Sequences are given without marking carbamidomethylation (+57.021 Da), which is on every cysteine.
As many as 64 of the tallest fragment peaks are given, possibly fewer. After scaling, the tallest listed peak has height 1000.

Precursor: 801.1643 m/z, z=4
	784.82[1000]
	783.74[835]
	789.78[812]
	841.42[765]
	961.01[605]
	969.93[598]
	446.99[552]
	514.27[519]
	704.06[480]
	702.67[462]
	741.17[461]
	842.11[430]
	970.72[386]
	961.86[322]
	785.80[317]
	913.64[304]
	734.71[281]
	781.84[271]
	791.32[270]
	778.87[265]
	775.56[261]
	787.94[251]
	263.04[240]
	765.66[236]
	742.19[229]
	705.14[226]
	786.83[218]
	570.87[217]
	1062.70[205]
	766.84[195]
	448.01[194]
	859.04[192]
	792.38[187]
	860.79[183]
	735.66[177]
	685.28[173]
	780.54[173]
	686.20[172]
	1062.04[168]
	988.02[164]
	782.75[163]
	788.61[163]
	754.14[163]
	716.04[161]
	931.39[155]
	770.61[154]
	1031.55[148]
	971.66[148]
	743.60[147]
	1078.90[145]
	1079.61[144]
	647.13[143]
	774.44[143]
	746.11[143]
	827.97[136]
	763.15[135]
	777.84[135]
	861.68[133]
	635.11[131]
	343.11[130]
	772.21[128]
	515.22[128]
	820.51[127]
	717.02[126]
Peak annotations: 685.28 = y7; 570.87 = y12^2; 784.82 = y16^2; 931.39 = b17^2; 988.02 = b18^2; 1031.55 = b19^2; 514.27 = y11^2 or y5-NH3
Peptide call: LVADSLINDCAQSVFDLISLPGGMPGAATLR (confidence 0.60)
Observed mass: 3200.628 Da

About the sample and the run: For digestion, trypsin was used. For these spectra the fragmentation method was CID. MS2 resolution: low (0.5 m/z tolerance).